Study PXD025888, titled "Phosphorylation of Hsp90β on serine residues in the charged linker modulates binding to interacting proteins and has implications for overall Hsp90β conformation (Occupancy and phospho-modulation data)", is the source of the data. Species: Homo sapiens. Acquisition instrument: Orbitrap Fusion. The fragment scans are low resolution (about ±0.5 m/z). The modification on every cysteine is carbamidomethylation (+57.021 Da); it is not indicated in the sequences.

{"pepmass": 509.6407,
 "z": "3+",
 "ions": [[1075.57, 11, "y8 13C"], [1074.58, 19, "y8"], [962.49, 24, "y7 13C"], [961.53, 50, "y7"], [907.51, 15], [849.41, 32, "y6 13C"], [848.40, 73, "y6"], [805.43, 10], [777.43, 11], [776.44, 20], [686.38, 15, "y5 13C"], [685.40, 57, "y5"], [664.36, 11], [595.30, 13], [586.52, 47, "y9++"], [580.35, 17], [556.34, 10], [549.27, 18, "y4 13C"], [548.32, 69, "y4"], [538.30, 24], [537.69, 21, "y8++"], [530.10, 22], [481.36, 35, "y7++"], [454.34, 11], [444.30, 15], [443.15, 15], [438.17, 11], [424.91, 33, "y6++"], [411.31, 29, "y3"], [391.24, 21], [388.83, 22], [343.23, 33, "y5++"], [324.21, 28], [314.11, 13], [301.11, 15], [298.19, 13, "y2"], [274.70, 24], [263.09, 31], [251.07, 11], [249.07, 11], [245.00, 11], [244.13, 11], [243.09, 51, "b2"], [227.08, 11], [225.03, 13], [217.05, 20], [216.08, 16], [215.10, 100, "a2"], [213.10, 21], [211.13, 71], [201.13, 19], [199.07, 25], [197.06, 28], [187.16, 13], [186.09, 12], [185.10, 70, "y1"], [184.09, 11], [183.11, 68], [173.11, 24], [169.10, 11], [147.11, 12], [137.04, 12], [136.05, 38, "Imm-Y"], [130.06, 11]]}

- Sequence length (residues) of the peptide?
  A total of 12 residues.

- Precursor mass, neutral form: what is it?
  1525.900 Da, found by subtracting 1.00728 from the m/z and multiplying the difference by 3.

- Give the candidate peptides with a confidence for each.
  ELLPLIYHHLLR[Label:13C(6)15N(4)], 99%

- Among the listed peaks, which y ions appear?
  y1, y2, y3, y4, y5, y6, y7, y8 and y9.

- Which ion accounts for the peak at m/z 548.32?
  m/z: 548.32 | Ion: y4 | Description: the last 4 residues (HLLR), charge 1+